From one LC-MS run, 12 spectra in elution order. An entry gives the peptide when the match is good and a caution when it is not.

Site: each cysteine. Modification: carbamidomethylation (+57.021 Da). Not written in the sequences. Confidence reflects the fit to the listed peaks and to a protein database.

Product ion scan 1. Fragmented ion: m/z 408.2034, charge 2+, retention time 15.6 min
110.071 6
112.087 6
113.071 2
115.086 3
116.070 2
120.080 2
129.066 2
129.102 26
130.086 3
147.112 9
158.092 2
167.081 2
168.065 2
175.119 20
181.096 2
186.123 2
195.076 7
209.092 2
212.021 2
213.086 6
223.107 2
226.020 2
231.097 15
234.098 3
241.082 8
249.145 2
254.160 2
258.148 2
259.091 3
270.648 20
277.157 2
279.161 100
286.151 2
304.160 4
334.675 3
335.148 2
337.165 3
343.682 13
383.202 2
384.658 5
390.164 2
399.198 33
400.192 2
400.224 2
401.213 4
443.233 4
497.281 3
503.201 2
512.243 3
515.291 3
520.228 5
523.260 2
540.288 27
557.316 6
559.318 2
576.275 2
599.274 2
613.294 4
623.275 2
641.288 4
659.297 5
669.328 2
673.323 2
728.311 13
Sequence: AAPTGNER
Estimated confidence: 0.25
Close rivals: something unlisted, probability 0.75
Observed mass: 814.392 Da
Ions assigned: 399.198 prec-H2O^2+; 175.119 y1; 112.087 imm(R-NH3); 613.294 a7; 641.288 b7; 304.160 y2; 337.165 y6^2+; 115.086 a2; 512.243 b6; 576.275 y5; 286.151 y2-H2O; 158.092 y1-NH3; 400.192 y3-H2O; 623.275 b7-H2O; 673.323 y6

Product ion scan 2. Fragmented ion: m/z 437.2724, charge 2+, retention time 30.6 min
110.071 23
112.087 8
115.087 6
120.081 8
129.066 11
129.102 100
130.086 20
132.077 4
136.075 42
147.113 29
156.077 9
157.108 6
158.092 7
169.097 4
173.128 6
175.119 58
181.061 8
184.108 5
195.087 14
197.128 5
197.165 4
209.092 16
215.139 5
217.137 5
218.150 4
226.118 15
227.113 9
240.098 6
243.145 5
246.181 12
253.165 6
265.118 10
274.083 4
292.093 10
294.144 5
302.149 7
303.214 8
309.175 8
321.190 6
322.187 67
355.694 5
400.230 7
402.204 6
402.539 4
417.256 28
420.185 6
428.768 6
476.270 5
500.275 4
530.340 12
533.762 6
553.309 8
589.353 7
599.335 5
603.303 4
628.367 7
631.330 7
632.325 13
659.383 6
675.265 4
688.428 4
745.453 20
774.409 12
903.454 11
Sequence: KGVITQ(deam)VK
Estimated confidence: 0.85
Close rivals: something unlisted, probability 0.15
Modified residues: deamidation on Q6
Error: -3.3 ppm
Observed mass: 872.530 Da
Residues whose order the peaks leave open: T5-Q6
Ions assigned: 129.102 y1-H2O; 147.113 y1; 745.453 y7; 130.086 y1-NH3; 246.181 y2; 628.367 b6; 589.353 y5; 428.768 prec-NH3^2+; 476.270 y4; 688.428 y6; 169.097 b2-NH3

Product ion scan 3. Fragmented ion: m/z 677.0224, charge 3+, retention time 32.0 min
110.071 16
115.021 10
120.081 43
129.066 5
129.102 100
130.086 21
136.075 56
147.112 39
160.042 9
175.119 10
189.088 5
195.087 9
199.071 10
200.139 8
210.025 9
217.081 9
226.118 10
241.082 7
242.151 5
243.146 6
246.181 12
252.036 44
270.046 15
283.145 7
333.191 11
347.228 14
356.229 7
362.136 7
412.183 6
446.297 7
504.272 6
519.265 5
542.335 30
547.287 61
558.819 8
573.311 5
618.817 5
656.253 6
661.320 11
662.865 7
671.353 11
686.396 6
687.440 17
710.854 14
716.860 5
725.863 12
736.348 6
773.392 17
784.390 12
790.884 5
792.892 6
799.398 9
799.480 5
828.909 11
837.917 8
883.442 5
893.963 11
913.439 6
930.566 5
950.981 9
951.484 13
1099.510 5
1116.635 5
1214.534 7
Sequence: KLQGENEEEEK(fo)GAIVTVK
Estimated confidence: 0.25
Close rivals: K(fo)LQGENEEEEKGAIVTVK, probability 0.05; something unlisted, probability 0.70
The peaks do not settle the modification site.
Observed mass: 2028.045 Da
Ions assigned, assuming the first: 129.102 y1-H2O; 147.112 y1; 130.086 y1-NH3; 687.440 y7; 347.228 y3; 951.484 y17^2+ isotope; 246.181 y2; 799.398 b7; 950.981 y17^2+; 446.297 y4; 792.892 y14-H2O^2+

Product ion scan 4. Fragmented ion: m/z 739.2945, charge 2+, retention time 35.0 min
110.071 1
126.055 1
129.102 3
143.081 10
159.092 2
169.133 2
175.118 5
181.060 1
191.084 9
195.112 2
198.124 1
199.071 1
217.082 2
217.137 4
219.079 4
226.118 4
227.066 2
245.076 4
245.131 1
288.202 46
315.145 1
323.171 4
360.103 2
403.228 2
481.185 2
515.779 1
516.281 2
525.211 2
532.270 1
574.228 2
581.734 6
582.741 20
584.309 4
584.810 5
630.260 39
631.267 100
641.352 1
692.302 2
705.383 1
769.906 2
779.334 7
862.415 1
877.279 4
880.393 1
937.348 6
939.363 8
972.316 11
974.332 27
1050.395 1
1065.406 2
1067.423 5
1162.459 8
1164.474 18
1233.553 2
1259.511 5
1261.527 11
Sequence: no confident match
Observed mass: 1476.574 Da

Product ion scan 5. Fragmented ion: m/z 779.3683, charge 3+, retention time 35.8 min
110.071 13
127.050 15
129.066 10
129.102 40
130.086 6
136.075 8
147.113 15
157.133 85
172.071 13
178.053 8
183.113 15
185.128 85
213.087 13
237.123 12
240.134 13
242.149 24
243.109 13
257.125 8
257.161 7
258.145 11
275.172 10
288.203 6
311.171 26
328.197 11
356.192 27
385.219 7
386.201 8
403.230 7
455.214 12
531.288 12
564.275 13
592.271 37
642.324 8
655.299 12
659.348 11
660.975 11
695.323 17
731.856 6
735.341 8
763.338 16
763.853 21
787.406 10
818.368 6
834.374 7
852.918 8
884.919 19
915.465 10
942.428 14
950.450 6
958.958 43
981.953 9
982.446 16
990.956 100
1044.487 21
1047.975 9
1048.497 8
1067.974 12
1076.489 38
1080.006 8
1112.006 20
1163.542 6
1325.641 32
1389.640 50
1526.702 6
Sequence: LAGNPDIEHPETM(ox)QQQQQQK
Estimated confidence: 0.99
Modified residues: oxidation on M13
Error: -1.4 ppm
Observed mass: 2335.083 Da
Peptide ends: one end was not made by the enzyme
Residues whose order the peaks leave open: I7-E8, P10-E11, T12-M13
Ions assigned: 990.956 y16^2+; 157.133 a2; 185.128 b2; 1389.640 y11; 958.958 y16-CH4SO^2+; 129.102 y1-H2O; 1076.489 y18^2+; 592.271 internal PDIEH; 1325.641 y11-CH4SO; 356.192 b4; 242.149 b3; 1044.487 y18-CH4SO^2+; 763.853 y12^2+; 1112.006 y19^2+; 884.919 y14^2+; 695.323 y11^2+; 982.446 y16-NH3^2+; 147.113 y1; 942.428 y15^2+; 110.071 imm(H); 243.109 internal AGN; 172.071 internal GN; 213.087 internal PD; 455.214 internal PDIE; 531.288 y4; 1067.974 y18-NH3^2+; 258.145 y2-NH3; 659.348 y5; 328.197 a4; 787.406 y6; 915.465 y7; 275.172 y2; 129.066 internal AG; 981.953 y16-H2O^2+; 1047.975 y17^2+; 257.125 internal QQ; 1080.006 y19-CH4SO^2+; 642.324 y5-NH3; 852.918 y14-CH4SO^2+; 386.201 y3-NH3; 385.219 y3-H2O; 257.161 y2-H2O; 403.230 y3; 1163.542 y9; 731.856 y12-CH4SO^2+; 130.086 y1-NH3; 1526.702 y12

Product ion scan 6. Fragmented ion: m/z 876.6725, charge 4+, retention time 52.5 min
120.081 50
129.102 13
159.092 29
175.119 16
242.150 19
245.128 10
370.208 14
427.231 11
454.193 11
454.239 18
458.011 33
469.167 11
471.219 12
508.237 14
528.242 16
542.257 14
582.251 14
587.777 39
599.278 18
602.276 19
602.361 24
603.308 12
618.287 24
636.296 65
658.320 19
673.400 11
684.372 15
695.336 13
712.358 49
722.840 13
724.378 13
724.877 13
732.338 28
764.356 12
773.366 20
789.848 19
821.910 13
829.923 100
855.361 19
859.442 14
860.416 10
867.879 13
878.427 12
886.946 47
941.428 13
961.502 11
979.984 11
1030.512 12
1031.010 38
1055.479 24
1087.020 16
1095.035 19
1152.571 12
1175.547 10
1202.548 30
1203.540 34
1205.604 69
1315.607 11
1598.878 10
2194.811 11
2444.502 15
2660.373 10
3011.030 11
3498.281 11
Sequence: PDNRIESEGGFIETWNPNNKPFQCAGVALSR
Estimated confidence: 0.90
Modified residues: only the fixed ones
Error: -2.3 ppm
Observed mass: 3502.661 Da
Residues whose order the peaks leave open: P1-E8, P17-N18, N19-K20, P21-F22, Q23-C24, G26-S30
Ions assigned: 829.923 y15^2+; 1205.604 y11; 120.081 imm(F); 886.946 y16^2+; 1202.548 b11; 159.092 imm(W); 602.361 y6; 1055.479 b10; 773.366 b14^2+; 658.320 b12^2+; 1095.035 y19^2+; 454.239 internal PNNK; 528.242 b10^2+; 175.119 y1; 941.428 b8; 722.840 b13^2+; 724.378 y13^2+; 724.877 y13^2+ isotope; 878.427 y16-NH3^2+; 603.308 y11^2+; 1030.512 y18^2+; 471.219 b8^2+; 764.356 b14-H2O^2+; 979.984 y17^2+; 961.502 y9; 673.400 y7; 245.128 y2-NH3

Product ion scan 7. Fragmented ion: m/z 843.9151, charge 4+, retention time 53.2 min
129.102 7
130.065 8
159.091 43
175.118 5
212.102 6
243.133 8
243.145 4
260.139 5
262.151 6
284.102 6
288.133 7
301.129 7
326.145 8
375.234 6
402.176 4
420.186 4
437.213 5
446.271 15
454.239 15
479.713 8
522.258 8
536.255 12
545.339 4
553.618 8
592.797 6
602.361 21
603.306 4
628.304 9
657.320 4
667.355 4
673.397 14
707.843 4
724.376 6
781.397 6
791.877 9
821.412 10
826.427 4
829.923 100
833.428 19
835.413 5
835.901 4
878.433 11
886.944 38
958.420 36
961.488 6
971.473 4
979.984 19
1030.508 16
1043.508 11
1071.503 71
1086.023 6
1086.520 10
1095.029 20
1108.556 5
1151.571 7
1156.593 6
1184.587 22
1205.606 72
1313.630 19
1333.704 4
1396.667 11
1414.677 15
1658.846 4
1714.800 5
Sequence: DNRIESEGGLIETWNPNNKPFQCAGVALSR
Estimated confidence: 0.99
Modified residues: only the fixed ones
Error: -0.1 ppm
Protein's organism: Glycine max
Observed mass: 3371.631 Da
Peptide ends: one end was not made by the enzyme
Residues whose order the peaks leave open: D1-E5, S6-G9
Ions assigned: 829.923 y15^2+; 1205.606 y11; 1071.503 b10; 159.091 imm(W); 886.944 y16^2+; 958.420 b9; 1184.587 b11; 602.361 y6; 1095.029 y19^2+; 979.984 y17^2+; 1313.630 b12; 833.428 y8; 1030.508 y18^2+; 446.271 y4; 454.239 internal PNNK; 1414.677 b13; 673.397 y7; 536.255 b10^2+; 878.433 y16-NH3^2+; 1043.508 a10; 1396.667 b13-H2O; 821.412 y15-NH3^2+; 1086.520 y19-NH3^2+; 628.304 b5; 791.877 b14-H2O^2+; 326.145 internal NPN; 479.713 b9^2+; 553.618 y15^3+; 243.133 internal IE; 1151.571 y20^2+; 288.133 internal TW; 301.129 internal WN; 212.102 internal NP; 781.397 y14^2+; 592.797 b11^2+; 961.488 y9; 724.376 y13^2+; 262.151 y2; 1156.593 a11; 1086.023 y19-H2O^2+; 375.234 y3; 1714.800 b15; 260.139 internal TW-CO; 1108.556 y10; 175.118 y1; 1333.704 y12; 707.843 b13^2+; 657.320 b12^2+; 667.355 y12^2+; 603.306 y11^2+; 402.176 internal TWN; 545.339 y5; 243.145 internal NK; 971.473 y17-NH3^2+; 1658.846 y15

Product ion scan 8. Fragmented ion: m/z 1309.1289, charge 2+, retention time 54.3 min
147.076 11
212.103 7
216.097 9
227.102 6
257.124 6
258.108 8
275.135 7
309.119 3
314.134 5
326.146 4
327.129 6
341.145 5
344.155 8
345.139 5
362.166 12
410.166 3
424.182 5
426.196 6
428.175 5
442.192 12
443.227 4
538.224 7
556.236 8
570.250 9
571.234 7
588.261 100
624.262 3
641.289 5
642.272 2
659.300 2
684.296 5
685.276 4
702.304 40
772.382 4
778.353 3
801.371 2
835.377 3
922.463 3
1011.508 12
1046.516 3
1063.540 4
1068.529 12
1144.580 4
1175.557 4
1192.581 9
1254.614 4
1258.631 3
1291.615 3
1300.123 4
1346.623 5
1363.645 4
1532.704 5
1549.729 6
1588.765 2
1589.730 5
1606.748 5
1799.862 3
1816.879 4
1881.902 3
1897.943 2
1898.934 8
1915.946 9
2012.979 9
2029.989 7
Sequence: QSQVSELKYEGNWGPLVNPESQQ
Estimated confidence: 0.99
Modified residues: none
Error: -0.9 ppm
Protein's organism: Glycine max
Observed mass: 2616.243 Da
Peptide ends: one end was not made by the enzyme
Residues whose order the peaks leave open: Q1-S2, S5-E6, K8-Y9, G11-N12, P15-L16, P19-E20
Ions assigned: 588.261 y5; 702.304 y6; 1068.529 y10; 442.192 internal PESQ; 362.166 y3; 1011.508 y9; 147.076 y1; 1915.946 b17; 2012.979 b18-NH3; 216.097 b2; 1192.581 b10; 570.250 y5-H2O; 1898.934 b17-NH3; 344.155 b3; 258.108 y2-NH3; 2029.989 b18; 275.135 y2; 212.103 internal NP; 571.234 y5-NH3; 327.129 b3-NH3; 257.124 y2-H2O; 426.196 b4-NH3; 1549.729 b13; 227.102 internal PE; 341.145 internal NPE; 345.139 y3-NH3; 684.296 y6-H2O; 1346.623 b12-NH3; 428.175 internal NPES; 314.134 internal PES; 1589.730 b14-NH3; 1606.748 b14; 1532.704 b13-NH3; 641.289 b6-H2O; 326.146 b3-H2O; 685.276 y6-NH3; 1175.557 b10-NH3; 1363.645 b12; 1254.614 y11; 443.227 b4; 772.382 b7; 1816.879 b16; 1300.123 prec-H2O^2+; 1063.540 b9; 1046.516 b9-NH3; 1799.862 b16-NH3; 801.371 y7; 659.300 b6; 1897.943 b17-H2O; 642.272 b6-NH3

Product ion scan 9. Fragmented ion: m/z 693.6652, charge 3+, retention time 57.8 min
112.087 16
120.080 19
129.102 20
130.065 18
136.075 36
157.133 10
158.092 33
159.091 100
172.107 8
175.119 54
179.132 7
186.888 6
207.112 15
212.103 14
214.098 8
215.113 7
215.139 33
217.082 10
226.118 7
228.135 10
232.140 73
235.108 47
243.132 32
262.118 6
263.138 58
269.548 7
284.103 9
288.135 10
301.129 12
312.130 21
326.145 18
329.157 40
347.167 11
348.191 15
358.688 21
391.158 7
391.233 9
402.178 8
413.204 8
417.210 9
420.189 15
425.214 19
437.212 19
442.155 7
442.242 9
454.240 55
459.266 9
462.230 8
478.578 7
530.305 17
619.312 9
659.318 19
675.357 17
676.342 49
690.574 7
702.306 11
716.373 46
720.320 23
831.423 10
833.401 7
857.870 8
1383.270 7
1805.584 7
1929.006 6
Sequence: IESEGGFIETWNPNNKPF
Estimated confidence: 0.90
Modified residues: none
Error: -0.4 ppm
Observed mass: 2077.974 Da
Peptide ends: one end was not made by the enzyme
Residues whose order the peaks leave open: I1-E2, S3-F7, E9-N12, P17-F18
Ions assigned: 159.091 imm(W); 263.138 y2; 454.240 internal PNNK; 716.373 y6; 215.139 a2; 243.132 b2; 720.320 b7; 358.688 y6^2+; 120.080 imm(F); 326.145 internal NPN; 702.306 b7-H2O; 619.312 y5; 391.233 y3; 402.178 internal TWN; 833.401 b8; 391.158 internal EGGF; 262.118 internal GGF

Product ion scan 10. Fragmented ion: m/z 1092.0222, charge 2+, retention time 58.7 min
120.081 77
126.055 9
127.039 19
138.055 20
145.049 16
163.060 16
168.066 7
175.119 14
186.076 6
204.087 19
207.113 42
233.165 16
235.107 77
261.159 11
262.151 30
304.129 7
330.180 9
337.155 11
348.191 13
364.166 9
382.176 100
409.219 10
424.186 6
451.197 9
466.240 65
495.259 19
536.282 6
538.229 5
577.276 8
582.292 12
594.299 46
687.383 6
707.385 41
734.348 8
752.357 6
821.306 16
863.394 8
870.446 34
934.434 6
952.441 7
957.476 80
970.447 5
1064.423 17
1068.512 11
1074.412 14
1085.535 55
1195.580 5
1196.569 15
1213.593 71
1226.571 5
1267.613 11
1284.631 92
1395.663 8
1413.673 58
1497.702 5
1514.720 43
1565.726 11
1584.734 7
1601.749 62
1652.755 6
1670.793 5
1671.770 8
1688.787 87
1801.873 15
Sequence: SFFLSSTEAQQSYLQGFSR
Estimated confidence: 0.99
Modified residues: none
Error: -1.5 ppm
Observed mass: 2182.030 Da
Peptide ends: one end was not made by the enzyme
Residues whose order the peaks leave open: S1-F2
Ions assigned: 382.176 b3; 1284.631 y11; 1688.787 y15; 957.476 y8; 120.081 imm(F); 235.107 b2; 1213.593 y10; 466.240 y4; 1601.749 y14; 1413.673 y12; 1085.535 y9; 594.299 y5; 1514.720 y13; 207.113 a2; 707.385 y6; 870.446 y7; 262.151 y2; 495.259 b4; 233.165 internal FL-CO; 1196.569 y10-NH3; 1801.873 y16; 175.119 y1; 348.191 internal FLS; 582.292 b5; 261.159 internal FL; 1068.512 y9-NH3; 1267.613 y11-NH3; 409.219 y3; 364.166 b3-H2O; 330.180 internal FLS-H2O; 1671.770 y15-NH3; 577.276 y5-NH3; 1395.663 y12-H2O; 952.441 b9-H2O; 1584.734 y14-NH3; 752.357 b7-H2O; 1195.580 y10-H2O; 1497.702 y13-NH3; 970.447 b9; 1226.571 b11

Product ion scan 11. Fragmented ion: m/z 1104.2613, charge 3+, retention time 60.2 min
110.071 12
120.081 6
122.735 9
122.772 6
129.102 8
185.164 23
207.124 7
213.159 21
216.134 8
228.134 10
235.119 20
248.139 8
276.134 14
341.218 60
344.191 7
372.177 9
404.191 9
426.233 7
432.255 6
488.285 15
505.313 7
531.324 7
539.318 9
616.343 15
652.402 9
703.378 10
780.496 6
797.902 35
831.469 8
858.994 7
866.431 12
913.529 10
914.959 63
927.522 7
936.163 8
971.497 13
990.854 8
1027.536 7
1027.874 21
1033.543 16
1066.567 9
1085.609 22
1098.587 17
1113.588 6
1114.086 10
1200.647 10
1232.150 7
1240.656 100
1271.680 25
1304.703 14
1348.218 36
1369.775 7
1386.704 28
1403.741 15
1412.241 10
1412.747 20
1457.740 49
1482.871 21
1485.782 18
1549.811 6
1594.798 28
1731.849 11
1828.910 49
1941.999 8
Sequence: IVQFQSKPNTILLPHHADADFFLFVLSGR
Estimated confidence: 0.75
Close rivals: something unlisted, probability 0.25
Observed mass: 3309.762 Da
Ions assigned: 1240.656 y22^2+; 914.959 y16^2+; 341.218 b3; 1828.910 y16; 1457.740 y13; 1348.218 y24^2+; 797.902 y14^2+; 1386.704 y12; 1594.798 y14; 1271.680 y11; 185.164 a2; 1085.609 y9; 213.159 b2; 1482.871 b13; 1412.747 y25^2+ isotope; 235.119 internal PH; 1485.782 y26^2+; 1098.587 prec-NH3^3+; 1033.543 y27^3+; 616.343 b5; 1403.741 y25-NH3^2+; 488.285 b4; 276.134 internal QF; 1304.703 y23^2+; 971.497 y17^2+; 110.071 imm(H); 866.431 y15^2+; 1731.849 y15; 228.134 internal VQ; 1412.241 y25^2+; 703.378 b6; 1114.086 b20^2+ isotope; 1200.647 y10; 539.318 internal PNTIL; 1066.567 y28^3+; 404.191 internal QFQ; 652.402 internal PNTILL; 372.177 internal PHH; 990.854 y26^3+; 831.469 b7; 216.134 internal SK; 248.139 internal QF-CO; 1941.999 y17; 1369.775 b12; 1232.150 y22-NH3^2+; 858.994 b15^2+; 426.233 internal PNTI; 344.191 internal QSK; 531.324 y5; 927.522 b16^2+; 207.124 internal PH-CO; 120.081 imm(F); 1549.811 y27^2+; 432.255 y4; 1113.588 b20^2+

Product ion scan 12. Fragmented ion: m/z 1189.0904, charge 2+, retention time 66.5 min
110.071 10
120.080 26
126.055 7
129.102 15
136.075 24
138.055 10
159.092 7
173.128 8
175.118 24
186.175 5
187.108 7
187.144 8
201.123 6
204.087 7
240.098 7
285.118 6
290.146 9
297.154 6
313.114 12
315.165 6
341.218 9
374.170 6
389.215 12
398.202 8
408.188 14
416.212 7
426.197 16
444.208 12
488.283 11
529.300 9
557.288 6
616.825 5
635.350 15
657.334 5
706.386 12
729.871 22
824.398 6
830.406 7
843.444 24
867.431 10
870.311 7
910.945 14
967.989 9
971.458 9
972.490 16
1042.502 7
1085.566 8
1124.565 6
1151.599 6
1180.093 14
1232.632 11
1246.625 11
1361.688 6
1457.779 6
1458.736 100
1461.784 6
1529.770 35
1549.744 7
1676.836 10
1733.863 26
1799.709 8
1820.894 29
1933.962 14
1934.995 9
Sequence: EGGSILSGFAPEFLEHAFVVDR
Estimated confidence: 0.99
Modified residues: none
Error: -3.7 ppm
Protein's organism: Glycine max
Observed mass: 2376.166 Da
Peptide ends: one end was not made by the enzyme
Residues whose order the peaks leave open: G2-I5
Ions assigned: 1458.736 y12; 1529.770 y13; 1820.894 y16; 120.080 imm(F); 1733.863 y15; 175.118 y1; 843.444 y7; 729.871 y12^2+; 972.490 y8; 426.197 b5-H2O; 635.350 y5; 1933.962 y17; 910.945 y16^2+; 1180.093 prec-H2O^2+; 313.114 b4-H2O; 444.208 b5; 706.386 y6; 389.215 y3; 1232.632 y10; 488.283 y4; 867.431 y15^2+; 110.071 imm(H); 1676.836 y14; 290.146 y2; 529.300 a6; 173.128 internal SI-CO; 1085.566 y9; 416.212 a5; 830.406 b9-H2O; 1124.565 y21^2+; 201.123 internal SI; 557.288 b6; 374.170 internal PEF; 1361.688 y11; 315.165 internal GGSI

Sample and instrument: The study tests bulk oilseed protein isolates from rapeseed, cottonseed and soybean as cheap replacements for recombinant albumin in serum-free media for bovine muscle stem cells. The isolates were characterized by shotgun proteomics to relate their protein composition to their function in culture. Experimental condition: organism: Glycine max; material: soybean protein isolate; extract: alkaline extraction, acid precipitation, soluble at pH 7.2, ultrafiltration 3 kDa. Digestion of the proteins employed trypsin. Which instrument and fragmentation? Orbitrap Exploris 480 and HCD.